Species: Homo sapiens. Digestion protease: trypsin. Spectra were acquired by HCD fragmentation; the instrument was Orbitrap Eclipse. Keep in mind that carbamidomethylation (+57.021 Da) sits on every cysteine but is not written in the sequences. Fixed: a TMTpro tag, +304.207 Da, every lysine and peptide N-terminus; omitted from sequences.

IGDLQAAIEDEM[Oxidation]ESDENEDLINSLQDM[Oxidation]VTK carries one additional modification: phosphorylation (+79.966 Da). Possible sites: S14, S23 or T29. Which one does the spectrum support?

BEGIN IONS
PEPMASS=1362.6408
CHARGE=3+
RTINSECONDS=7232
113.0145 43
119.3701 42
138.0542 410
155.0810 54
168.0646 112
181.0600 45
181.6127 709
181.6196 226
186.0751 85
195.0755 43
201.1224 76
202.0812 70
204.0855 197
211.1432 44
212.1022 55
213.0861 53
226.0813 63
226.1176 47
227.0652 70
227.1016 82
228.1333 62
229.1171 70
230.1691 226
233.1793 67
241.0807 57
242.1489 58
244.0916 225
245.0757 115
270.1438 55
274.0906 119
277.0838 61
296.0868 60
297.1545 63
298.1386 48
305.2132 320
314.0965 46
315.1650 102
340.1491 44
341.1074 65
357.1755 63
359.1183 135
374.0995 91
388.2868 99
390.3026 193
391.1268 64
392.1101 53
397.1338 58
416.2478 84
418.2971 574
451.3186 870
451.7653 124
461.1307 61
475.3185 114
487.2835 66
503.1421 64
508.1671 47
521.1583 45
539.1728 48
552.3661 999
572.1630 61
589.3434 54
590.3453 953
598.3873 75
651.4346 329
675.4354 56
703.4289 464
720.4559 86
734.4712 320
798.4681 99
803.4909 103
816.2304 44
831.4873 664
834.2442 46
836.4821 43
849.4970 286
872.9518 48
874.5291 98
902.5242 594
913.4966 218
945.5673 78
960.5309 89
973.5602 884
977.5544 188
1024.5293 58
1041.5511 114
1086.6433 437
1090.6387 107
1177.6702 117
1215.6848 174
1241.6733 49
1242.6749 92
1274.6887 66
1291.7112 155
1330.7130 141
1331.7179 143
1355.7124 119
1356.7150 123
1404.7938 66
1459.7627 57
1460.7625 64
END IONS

It is on S14, making the peptide IGDLQAAIEDEM[Oxidation]ES[Phospho]DENEDLINSLQDM[Oxidation]VTK. The fragment evidence, y_8 at 1241.6733 and y_9 at 1355.7124, agrees with S14 but not with S23. Fits S14, not T29: y_2 at 552.3661, y_3 at 651.4346 and y_5 at 913.4966.

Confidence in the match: secure
Fragment annotation:
451.3186,y_1
552.3661,y_2
651.4346,y_3
798.4681,y_4
913.4966,y_5
1041.5511,y_6
1241.6733,y_8
1355.7124,y_9
418.2971,b_1
475.3185,b_2
590.3453,b_3
703.4289,b_4
831.4873,b_5
902.5242,b_6
973.5602,b_7
1086.6433,b_8
1215.6848,b_9
1330.7130,b_10
1459.7627,b_11
734.4712,y_4-CH4SO
849.4970,y_5-CH4SO
977.5544,y_6-CH4SO
1024.5293,y_6-NH3
1090.6387,y_7-CH4SO
1177.6702,y_8-CH4SO
1291.7112,y_9-CH4SO
1404.7938,y_10-CH4SO
390.3026,a_1
675.4354,a_4
803.4909,a_5
874.5291,a_6
945.5673,a_7
201.1224,internal SL
202.0812,internal NS
226.0813,internal EN-H2O
227.0652,internal ED-H2O
228.1333,internal IN
229.1171,internal DL
242.1489,internal LQ
244.0916,internal EN
245.0757,internal ED
277.0838,internal EM[Oxidation]
297.1545,internal INS-H2O
315.1650,internal INS
341.1074,internal DEN-H2O
357.1755,internal DLQ
359.1183,internal DEN
374.0995,internal DEM[Oxidation]-H2O
391.1268,internal QDM[Oxidation]
392.1101,internal DEM[Oxidation]
305.2132,cleaved tag
1331.7179,b_10 isotope
1356.7150,y_9 isotope
1460.7625,b_11 isotope